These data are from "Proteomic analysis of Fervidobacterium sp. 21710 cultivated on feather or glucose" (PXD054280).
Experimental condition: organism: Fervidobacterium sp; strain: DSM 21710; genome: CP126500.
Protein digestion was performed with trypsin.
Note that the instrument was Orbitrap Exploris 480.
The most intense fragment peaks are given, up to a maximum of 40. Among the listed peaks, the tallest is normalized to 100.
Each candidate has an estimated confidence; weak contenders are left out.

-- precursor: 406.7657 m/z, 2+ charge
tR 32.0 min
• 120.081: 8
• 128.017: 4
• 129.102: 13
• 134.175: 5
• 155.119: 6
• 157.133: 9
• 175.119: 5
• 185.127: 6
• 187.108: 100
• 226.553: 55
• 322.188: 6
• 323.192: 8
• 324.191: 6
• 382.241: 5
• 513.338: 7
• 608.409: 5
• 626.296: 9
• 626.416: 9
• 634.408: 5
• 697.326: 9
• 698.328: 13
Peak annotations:
187.108 → y(2)
608.409 → b(6)-H2O
626.416 → b(6)
Peptide: KVIITAPA
Confidence: 30%
Alternatives: n/a